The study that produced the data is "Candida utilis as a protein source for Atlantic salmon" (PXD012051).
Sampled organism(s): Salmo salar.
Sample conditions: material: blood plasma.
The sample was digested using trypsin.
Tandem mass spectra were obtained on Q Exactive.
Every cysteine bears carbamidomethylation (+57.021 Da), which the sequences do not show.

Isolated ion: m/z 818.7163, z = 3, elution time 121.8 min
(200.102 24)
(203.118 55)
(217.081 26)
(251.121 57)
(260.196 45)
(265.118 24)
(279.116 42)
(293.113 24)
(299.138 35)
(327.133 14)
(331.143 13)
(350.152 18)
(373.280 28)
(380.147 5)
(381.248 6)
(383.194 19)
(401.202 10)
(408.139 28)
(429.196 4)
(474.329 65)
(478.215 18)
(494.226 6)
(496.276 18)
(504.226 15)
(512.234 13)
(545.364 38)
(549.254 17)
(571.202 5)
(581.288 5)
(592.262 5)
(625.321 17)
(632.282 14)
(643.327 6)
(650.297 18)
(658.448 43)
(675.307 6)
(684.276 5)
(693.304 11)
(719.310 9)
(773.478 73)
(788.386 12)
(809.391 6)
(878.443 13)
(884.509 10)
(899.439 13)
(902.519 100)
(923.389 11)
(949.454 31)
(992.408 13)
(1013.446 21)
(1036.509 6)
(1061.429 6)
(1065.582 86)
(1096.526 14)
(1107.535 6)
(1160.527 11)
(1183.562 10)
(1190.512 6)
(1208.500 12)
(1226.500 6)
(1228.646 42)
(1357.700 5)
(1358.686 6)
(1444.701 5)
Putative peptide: FMAQATSEGSSEYYEDLATLLK
Confidence: near certain
Modified residues: none; Precursor error: -1.5 ppm; Cleavages seen: 16 of 21; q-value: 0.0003; Organism: Salmo salar; Precursor neutral mass: 2453.127 Da
What each peak is:
(200.102 24) "AQ internal"
(203.118 55) "n/a"
(217.081 26) "SE internal"
(251.121 57) "a2"
(260.196 45) "y2"
(265.118 24) "EY-CO internal"
(279.116 42) "b2"
(293.113 24) "EY internal"
(299.138 35) "YY-CO internal"
(327.133 14) "YY internal"
(331.143 13) "MAQ internal"
(350.152 18) "b3"
(373.280 28) "y3"
(380.147 5) "SEY internal"
(381.248 6) "n/a"
(383.194 19) "n/a"
(401.202 10) "DLAT internal"
(408.139 28) "YED internal"
(429.196 4) "EDLA internal"
(474.329 65) "y4"
(478.215 18) "b4"
(494.226 6) "n/a"
(496.276 18) "n/a"
(504.226 15) "n/a"
(512.234 13) "n/a"
(545.364 38) "y5"
(549.254 17) "b5"
(571.202 5) "YYED internal"
(581.288 5) "n/a"
(592.262 5) "n/a"
(625.321 17) "n/a"
(632.282 14) "b6-H2O"
(643.327 6) "n/a"
(650.297 18) "b6"
(658.448 43) "y6"
(675.307 6) "n/a"
(684.276 5) "n/a"
(693.304 11) "n/a"
(719.310 9) "b7-H2O"
(773.478 73) "y7"
(788.386 12) "n/a"
(809.391 6) "n/a"
(878.443 13) "n/a"
(884.509 10) "y8-H2O"
(899.439 13) "n/a"
(902.519 100) "y8"
(923.389 11) "b9"
(949.454 31) "n/a"
(992.408 13) "b10-H2O"
(1013.446 21) "n/a"
(1036.509 6) "n/a"
(1061.429 6) "n/a"
(1065.582 86) "y9"
(1096.526 14) "n/a"
(1107.535 6) "n/a"
(1160.527 11) "n/a"
(1183.562 10) "n/a"
(1190.512 6) "n/a"
(1208.500 12) "b12-H2O"
(1226.500 6) "b12"
(1228.646 42) "y10"
(1357.700 5) "y11"
(1358.686 6) "n/a"
(1444.701 5) "n/a"